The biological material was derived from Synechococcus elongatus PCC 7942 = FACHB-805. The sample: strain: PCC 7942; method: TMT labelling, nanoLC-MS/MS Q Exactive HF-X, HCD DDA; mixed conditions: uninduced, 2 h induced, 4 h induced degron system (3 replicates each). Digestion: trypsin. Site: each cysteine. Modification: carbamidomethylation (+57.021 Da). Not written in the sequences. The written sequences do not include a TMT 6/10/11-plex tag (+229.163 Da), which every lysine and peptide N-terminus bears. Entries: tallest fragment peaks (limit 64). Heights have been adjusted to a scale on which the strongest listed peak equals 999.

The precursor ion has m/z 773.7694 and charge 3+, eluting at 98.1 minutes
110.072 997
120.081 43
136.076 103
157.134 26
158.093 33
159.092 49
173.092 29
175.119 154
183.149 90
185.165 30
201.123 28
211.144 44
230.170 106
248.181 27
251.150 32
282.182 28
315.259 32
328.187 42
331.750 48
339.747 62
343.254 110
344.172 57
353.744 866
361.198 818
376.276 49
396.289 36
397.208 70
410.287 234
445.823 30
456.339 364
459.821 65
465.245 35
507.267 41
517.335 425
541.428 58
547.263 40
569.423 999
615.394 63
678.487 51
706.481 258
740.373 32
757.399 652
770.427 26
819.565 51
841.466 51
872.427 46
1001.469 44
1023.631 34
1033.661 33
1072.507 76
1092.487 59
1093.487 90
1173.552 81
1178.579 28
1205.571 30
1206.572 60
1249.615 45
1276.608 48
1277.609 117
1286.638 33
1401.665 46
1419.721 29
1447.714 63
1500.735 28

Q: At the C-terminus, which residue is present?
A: Arginine, R.

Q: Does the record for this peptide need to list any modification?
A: No, none to report.

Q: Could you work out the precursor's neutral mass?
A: Using (m/z − 1.00728) × 3, the mass is 2318.286 Da.

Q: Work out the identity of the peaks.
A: 175.119: y1 +R, 361.198: y2 +W, 547.263: y4 +AD, 757.399: y6 +PI, 872.427: y7 +D, 1001.469: y8 +E, 1072.507: y9 +A, 1173.552: y10 +T, 1286.638: y11 +L, 1401.665: y12 +D, 1500.735: y13 +V, 343.254: b1 +L, 456.339: b2 +L, 569.423: b3 +I, 706.481: b4 +H, 353.744: b4²⁺, 819.565: b5 +L, 410.287: b5²⁺, 459.821: b6²⁺ +V, 1033.661: b7 +D, 517.335: b7²⁺, 158.093: y1-NH3, 344.172: y2-NH3, 740.373: y6-NH3, 615.394: b9-H2O²⁺, 315.259: a1, 541.428: a3, 678.487: a4, 173.092: int. TA, 183.149: int. PI-CO, 211.144: int. PI, 251.150: int. IH, 282.182: int. PIA, 328.187: int. LVD, 397.208: int. DPIA, 465.245: int. HLVD, 110.072: imm H, 159.092: imm W, 230.170: tag ion

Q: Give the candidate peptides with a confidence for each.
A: {"LLIHLVDLTAEDPIADWR": "near certain, 99%"}

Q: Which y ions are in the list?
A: y1, y2, y4, y6, y7, y8, y9, y10, y11, y12 and y13.